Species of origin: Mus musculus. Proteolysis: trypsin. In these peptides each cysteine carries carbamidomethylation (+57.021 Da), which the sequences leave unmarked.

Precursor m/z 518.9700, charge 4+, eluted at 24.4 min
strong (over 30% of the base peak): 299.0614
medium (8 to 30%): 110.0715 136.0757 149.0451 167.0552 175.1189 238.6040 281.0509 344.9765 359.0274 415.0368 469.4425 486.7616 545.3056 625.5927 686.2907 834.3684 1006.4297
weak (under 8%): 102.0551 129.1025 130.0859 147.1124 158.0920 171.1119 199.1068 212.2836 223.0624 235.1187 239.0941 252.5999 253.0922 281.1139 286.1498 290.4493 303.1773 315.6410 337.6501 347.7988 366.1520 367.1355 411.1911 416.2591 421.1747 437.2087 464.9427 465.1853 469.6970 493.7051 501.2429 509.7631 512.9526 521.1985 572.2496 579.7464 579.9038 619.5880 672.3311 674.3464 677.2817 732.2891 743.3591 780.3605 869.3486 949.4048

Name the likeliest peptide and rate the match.
1) TPHDGGHGGGGHGDCEELQR | 99%

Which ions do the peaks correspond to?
{"102.0551": "immonium E", "110.0715": "immonium H", "158.0920": "y1-NH3", "171.1119": "a2", "175.1189": "y1", "199.1068": "b2", "286.1498": "y2-NH3", "303.1773": "y2", "367.1355": "HDGG internal", "416.2591": "y3", "469.4425": "y18++++", "469.6970": "y18++++ iso1", "493.7051": "y19++++", "545.3056": "y4", "572.2496": "y9++", "579.9038": "y17+++", "625.5927": "y18+++", "674.3464": "y5", "677.2817": "y13-H2O++", "686.2907": "y13++", "834.3684": "y6", "869.3486": "y17++", "949.4048": "y7", "1006.4297": "y8"}